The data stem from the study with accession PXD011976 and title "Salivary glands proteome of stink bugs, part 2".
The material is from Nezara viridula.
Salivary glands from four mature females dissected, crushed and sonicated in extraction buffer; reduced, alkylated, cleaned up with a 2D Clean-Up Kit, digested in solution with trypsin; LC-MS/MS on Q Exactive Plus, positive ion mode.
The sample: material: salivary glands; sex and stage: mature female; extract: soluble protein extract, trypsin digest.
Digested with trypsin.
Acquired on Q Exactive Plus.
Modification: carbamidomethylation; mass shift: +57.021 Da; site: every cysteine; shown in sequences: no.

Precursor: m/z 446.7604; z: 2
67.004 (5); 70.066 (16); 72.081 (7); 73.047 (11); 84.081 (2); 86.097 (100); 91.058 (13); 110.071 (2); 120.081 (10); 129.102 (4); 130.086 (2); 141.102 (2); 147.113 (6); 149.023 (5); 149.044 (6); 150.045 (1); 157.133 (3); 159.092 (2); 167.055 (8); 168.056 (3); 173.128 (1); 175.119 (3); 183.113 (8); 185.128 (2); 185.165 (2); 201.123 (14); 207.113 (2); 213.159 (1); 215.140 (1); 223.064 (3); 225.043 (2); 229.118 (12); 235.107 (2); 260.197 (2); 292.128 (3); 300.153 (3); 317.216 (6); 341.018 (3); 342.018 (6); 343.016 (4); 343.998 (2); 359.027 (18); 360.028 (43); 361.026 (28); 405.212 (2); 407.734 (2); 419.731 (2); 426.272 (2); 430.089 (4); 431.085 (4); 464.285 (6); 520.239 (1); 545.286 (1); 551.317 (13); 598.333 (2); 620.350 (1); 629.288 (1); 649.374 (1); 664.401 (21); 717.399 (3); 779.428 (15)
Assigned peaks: imm. K-NH3 at 84.081, imm. L/I at 86.097, imm. F at 120.081, y1-H2O at 129.102, y1-NH3 at 130.086, y1 at 147.113, a2 at 201.123, int. SF-CO at 207.113, b2 at 229.118, int. SF at 235.107, y2 at 260.197, int. SFG at 292.128, y3 at 317.216, int. ISFG at 405.212, y4 at 464.285, y5 at 551.317, y6 at 664.401, y7 at 779.428
Interpretation: LDISFGLK
Reliability: secure, 99%
Chemical formula: C42H69N9O12 | Precursor error: -0.4 ppm | Matched intensity: 48% | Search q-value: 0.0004 | Source protein: Chaoptin (NEZAVI_LOCUS12433, A0A9P0HLM2) | Taxon: Nezara viridula | Neutral mass: 891.506 Da | Residues the ladder does not order: none